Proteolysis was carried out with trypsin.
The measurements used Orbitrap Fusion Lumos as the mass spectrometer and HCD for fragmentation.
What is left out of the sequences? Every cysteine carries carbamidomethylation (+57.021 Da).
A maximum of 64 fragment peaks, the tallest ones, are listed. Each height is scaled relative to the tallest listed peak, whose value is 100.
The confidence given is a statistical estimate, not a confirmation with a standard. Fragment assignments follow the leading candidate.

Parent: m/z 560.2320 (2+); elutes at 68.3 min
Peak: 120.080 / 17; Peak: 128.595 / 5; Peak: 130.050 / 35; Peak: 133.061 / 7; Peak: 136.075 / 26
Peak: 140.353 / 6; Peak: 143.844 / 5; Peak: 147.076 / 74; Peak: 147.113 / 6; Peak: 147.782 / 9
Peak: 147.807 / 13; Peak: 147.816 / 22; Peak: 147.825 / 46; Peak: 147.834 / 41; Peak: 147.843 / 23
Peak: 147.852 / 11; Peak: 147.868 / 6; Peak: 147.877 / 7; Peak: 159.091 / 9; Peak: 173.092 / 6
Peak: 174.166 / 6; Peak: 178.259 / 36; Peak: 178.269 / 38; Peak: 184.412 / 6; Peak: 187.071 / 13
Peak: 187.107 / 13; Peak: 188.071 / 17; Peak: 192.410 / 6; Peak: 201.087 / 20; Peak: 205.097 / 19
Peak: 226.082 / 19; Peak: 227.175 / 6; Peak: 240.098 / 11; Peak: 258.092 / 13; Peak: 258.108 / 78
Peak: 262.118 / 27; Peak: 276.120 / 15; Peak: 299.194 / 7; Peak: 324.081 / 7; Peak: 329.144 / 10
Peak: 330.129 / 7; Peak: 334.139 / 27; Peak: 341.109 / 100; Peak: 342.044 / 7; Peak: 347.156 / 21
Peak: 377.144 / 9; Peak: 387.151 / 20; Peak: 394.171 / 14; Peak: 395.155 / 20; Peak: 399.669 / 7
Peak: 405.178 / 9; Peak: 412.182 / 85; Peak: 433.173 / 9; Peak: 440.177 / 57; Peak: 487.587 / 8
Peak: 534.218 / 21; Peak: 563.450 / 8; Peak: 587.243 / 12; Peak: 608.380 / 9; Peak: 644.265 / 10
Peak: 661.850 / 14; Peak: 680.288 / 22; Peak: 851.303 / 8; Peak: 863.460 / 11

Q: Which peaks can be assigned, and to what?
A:
mz,ion
147.076,y1 +Q
276.120,y2 +E
347.156,y3 +A
680.288,y6 +FGE
226.082,b2 +(pyro)-QN
341.109,b3 +D
440.177,b4 +V
587.243,b5 +F
644.265,b6 +G
130.050,y1-NH3
258.108,y2-H2O
329.144,y3-H2O
330.129,y3-NH3
324.081,b3-NH3
412.182,a4
334.139,internal FGE
387.151,internal GEAE
405.178,internal FGEA
120.080,immonium F

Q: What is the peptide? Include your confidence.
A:
* (pyro)-QNDVFGEAEQ - 99%

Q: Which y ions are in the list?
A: y1, y2, y3 and y6.

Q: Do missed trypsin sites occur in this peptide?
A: None.